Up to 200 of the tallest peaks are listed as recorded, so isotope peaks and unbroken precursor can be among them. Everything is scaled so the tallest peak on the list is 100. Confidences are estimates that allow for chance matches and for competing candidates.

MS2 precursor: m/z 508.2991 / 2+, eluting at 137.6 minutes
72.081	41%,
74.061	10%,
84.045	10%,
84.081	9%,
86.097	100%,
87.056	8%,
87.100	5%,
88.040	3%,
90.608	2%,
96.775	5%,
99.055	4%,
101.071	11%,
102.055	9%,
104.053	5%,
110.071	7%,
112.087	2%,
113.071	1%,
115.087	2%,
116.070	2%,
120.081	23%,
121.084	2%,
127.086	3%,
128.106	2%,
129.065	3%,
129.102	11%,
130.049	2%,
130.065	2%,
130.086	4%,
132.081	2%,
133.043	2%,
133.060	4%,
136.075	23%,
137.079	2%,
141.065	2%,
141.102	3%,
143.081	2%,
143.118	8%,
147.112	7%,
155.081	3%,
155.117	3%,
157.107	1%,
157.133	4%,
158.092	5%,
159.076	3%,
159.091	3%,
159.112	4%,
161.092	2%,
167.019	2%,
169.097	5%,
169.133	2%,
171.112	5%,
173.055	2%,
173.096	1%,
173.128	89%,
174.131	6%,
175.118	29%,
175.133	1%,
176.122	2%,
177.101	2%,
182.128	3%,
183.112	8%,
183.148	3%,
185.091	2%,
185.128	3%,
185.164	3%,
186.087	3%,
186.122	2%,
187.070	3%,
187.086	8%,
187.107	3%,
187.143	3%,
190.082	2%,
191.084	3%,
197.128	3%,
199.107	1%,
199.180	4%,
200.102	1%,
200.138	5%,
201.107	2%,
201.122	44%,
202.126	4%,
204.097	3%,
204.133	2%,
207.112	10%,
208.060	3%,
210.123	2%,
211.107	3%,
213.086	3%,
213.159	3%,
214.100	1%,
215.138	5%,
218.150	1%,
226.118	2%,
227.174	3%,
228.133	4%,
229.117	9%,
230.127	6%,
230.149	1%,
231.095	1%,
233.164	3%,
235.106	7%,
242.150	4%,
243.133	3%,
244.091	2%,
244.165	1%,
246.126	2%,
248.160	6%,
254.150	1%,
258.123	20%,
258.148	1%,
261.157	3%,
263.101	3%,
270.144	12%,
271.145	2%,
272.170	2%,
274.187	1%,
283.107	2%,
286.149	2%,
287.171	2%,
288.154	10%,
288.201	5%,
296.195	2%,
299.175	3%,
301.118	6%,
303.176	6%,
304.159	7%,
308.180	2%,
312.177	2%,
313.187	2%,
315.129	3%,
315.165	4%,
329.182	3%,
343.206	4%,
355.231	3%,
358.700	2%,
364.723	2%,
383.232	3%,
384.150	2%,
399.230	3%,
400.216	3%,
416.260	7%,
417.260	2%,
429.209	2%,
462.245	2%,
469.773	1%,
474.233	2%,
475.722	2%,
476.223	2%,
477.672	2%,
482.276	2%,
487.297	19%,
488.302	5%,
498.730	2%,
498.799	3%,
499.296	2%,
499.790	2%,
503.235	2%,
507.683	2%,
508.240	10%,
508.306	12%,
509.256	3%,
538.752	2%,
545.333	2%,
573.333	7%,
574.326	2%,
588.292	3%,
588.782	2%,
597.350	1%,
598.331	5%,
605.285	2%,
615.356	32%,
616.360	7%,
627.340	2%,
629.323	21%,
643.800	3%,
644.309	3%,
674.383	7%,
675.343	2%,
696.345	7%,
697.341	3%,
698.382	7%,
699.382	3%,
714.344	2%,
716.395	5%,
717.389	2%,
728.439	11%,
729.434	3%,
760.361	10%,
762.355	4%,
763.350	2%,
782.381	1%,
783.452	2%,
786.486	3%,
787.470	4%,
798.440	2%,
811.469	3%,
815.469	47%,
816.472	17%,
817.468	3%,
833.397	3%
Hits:
1. SLSLQALQR, firm, 99%
PTMs: none | Formula: C43H78N14O14 | Intensity explained: 45% | Cleavages seen: 7 of 8
Annotated peaks: 175.118: y1, 303.176: y2, 416.260: y3, 487.297: y4, 615.356: y5, 308.180: y5++, 728.439: y6, 364.723: y6++, 815.469: y7, 201.122: b2, 288.154: b3, 157.107: y1-H2O, 158.092: y1-NH3, 286.149: y2-NH3, 399.230: y3-NH3, 598.331: y5-NH3, 798.440: y7-NH3, 183.112: b2-H2O, 270.144: b3-H2O, 173.128: a2, 157.133: internal-AL-CO, 185.128: internal-AL, 200.102: internal-QA, 242.150: internal-LQ, 313.187: internal-LQA, 329.182: internal-SLQ, 400.216: internal-SLQA, 84.045: Q-NH3 immonium, 86.097: L/I immonium, 101.071: Q immonium, 112.087: R-NH3 immonium, 87.100: L/I immonium M+1, 174.131: a2 M+1, 175.133: a2 M+2, 176.122: y1 M+1, 202.126: b2 M+1, 271.145: b3-H2O M+1, 417.260: y3 M+1, 488.302: y4 M+1, 616.360: y5 M+1, 816.472: y7 M+1

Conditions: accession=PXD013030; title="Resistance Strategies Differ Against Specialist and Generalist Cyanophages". Recorded for this sample: organism: Synechococcus; treatment: cyanophage infection. The protease here was trypsin. Peptides were fragmented with HCD and the spectra were recorded on Q Exactive.